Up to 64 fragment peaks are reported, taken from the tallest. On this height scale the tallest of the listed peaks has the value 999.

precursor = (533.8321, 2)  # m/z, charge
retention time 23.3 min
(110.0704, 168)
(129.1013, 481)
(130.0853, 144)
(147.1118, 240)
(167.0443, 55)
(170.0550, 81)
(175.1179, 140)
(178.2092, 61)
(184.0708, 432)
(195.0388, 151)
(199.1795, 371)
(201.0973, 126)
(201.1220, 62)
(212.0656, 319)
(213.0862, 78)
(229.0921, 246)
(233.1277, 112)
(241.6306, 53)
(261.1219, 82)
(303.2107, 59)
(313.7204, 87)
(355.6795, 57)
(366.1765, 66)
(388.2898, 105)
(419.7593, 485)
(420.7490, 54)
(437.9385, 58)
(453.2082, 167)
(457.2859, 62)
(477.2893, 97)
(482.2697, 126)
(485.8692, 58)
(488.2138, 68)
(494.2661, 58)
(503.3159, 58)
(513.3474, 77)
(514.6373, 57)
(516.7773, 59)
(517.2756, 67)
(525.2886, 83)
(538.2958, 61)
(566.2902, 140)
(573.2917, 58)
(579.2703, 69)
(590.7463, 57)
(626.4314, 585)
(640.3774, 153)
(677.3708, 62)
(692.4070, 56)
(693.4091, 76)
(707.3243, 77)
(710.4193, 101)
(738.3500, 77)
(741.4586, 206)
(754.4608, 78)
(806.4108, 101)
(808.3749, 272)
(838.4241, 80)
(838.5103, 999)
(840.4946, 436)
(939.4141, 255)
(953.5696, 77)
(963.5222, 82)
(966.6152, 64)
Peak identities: y1 +K = 147.1118; y3 +IK = 388.2898; y4 +D = 503.3159; y5 +H = 640.3774; y7 +SI = 840.4946; y7^2+ = 420.7490; y8 +I = 953.5696; y8^2+ = 477.2893; y1-H2O = 129.1013; y1-NH3 = 130.0853; a2 = 199.1795; immonium H = 110.0704
Top candidate: IISIHDIKK, 99%
Modified residues: none; Elemental formula: C49H87N13O13; Precursor mass error: -4.7 ppm; Bond coverage: 6 of 8; Protein: Heavy metal translocating P-type ATPase (Fjoh_3074, A5FFC0); Protein positions: 346-354; Protein's organism: Flavobacterium johnsoniae; Measured neutral mass: 1065.650 Da; Order not shown by the fragments: S3-I4, I7-K8

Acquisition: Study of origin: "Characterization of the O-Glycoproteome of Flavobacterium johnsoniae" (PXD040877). Sample species: Flavobacterium johnsoniae UW101. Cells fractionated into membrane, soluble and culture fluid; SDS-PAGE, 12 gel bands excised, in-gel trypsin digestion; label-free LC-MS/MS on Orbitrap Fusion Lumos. Proteolysis: trypsin. Spectrometer: Orbitrap Fusion Lumos.